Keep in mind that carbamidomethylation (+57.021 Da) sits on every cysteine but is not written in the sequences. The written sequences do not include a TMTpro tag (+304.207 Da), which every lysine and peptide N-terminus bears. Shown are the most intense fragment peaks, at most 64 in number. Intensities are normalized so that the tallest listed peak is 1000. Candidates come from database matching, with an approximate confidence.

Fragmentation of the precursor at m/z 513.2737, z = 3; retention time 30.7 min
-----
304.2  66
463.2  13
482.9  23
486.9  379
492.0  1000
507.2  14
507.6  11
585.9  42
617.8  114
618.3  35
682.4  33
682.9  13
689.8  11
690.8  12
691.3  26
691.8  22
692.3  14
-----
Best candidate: RGQIQAM[Oxidation]EER, probability 0.60
Interpreted peaks:
-----
304.2  66 "y2"
463.2  13 "n/a"
482.9  23 "n/a"
486.9  379 "n/a"
492.0  1000 "n/a"
507.2  14 "n/a"
507.6  11 "n/a"
585.9  42 "n/a"
617.8  114 "b8(2+)"
618.3  35 "n/a"
682.4  33 "b9(2+)"
682.9  13 "n/a"
689.8  11 "n/a"
690.8  12 "n/a"
691.3  26 "n/a"
691.8  22 "n/a"
692.3  14 "n/a"
-----

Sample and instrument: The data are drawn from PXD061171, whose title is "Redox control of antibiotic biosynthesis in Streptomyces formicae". Taxon: Streptomyces formicae. Experimental condition: material: whole-cell biomass; medium: SFM agar; time: 5 days growth. The sample was digested using trypsin. Acquisition details: instrument Orbitrap Eclipse, fragmentation CID. Fragment masses are of low resolution, good to about 0.5 m/z.